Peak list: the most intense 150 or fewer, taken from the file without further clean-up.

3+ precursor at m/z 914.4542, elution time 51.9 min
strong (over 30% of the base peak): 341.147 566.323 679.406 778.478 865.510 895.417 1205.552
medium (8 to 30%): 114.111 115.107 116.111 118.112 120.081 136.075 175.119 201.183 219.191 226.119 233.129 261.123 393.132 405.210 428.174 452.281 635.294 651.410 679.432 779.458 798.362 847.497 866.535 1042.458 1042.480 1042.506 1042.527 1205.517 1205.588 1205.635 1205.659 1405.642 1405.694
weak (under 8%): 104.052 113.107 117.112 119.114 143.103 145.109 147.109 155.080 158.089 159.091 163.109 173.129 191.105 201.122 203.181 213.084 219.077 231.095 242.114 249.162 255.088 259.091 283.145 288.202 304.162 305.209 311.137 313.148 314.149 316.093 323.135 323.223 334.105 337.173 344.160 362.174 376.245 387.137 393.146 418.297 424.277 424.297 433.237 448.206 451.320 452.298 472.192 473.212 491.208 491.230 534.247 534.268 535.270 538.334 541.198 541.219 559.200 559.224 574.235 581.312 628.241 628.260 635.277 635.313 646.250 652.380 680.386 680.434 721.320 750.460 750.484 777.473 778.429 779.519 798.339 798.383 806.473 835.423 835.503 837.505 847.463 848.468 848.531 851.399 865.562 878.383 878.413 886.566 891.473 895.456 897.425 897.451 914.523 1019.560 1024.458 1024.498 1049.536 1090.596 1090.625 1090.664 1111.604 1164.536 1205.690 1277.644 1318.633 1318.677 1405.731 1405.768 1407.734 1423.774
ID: [+304.2054]-FNIVSPGADMSIYFPYTETER, 99%
Mods: an iTRAQ 8-plex tag on the N-terminus; Calculated monoisotopic mass: 2740.3361 Da; Matched intensity: 60%; Precursor neutral mass: 2740.341 Da
Marked peaks: 104.05 imm(M); 113.11 tag reporter; 114.11 tag reporter; 115.11 tag reporter; 116.11 tag reporter; 117.11 tag reporter; 118.11 tag reporter; 119.11 tag reporter; 136.08 imm(Y); 155.08 internal PG; 173.13 internal SI-CO; 175.12 y_1+; 201.12 internal SI; 226.12 internal PGA; 231.10 internal TE; 233.13 internal PY-CO; 242.11 internal SPG; 261.12 internal PY; 283.15 internal YF-CO; 304.16 y_2+; 311.14 internal YF; 313.15 internal SPGA; 334.11 internal DMS; 341.15 internal PGAD; 344.16 internal PYT-H2O; 362.17 internal PYT; 405.21 y_3+; 448.21 y_7++; 452.28 b_1+; 534.25 y_4+; 538.33 a_2+; 566.32 b_2+; 635.29 y_5+; 651.41 a_3+; 679.41 b_3+; 750.48 a_4+; 778.48 b_4+; 798.36 y_6+; 847.50 b_5-H2O+; 865.51 b_5+; 878.38 y_7-NH3+; 895.42 y_7+; 1024.46 y_8-H2O+; 1042.48 y_8+; 1090.63 b_8+; 1205.55 y_9+; 1205.64 b_9+; 1318.63 y_10+; 1318.68 b_10-H2O+; 1405.64 y_11+; 1405.69 b_11-H2O+

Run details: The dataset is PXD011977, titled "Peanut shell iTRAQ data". Species: Arachis hypogaea. Recorded for this sample: run type: fraction series; material: shell; extract: high-pH reversed-phase peptide fraction; itraq channels: mixed treatment conditions. Protein cleavage by trypsin. These spectra were measured on TripleTOF 5600.